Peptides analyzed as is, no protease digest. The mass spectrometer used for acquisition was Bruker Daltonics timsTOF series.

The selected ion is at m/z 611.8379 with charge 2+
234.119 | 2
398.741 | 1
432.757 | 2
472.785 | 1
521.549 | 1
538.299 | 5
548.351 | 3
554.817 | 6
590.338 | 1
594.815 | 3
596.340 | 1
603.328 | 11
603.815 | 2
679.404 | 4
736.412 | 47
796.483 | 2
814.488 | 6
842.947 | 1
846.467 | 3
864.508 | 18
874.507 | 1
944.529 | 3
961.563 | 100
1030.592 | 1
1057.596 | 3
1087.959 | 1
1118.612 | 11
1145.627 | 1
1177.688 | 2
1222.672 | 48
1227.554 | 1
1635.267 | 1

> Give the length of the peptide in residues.
The peptide is 10 residues long.

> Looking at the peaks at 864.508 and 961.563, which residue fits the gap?
The observed gap, 97.055, agrees with the residue mass of proline (P), 97.053.

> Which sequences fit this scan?
NFPKGMLLRF
Confidence: 99%

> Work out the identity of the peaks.
a_2 234.12
y_7^2 432.76
y_4 548.35
y_9^2 554.82
precursor-NH3^2 603.33
y_6 736.41
y_7 864.51
y_8-NH3 944.53
y_8 961.56
b_9 1057.60
precursor 1222.67

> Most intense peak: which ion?
m/z 961.563 corresponds to y_8, i.e. the last 8 residues (PKGMLLRF), charge 1+.

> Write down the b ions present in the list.
b9.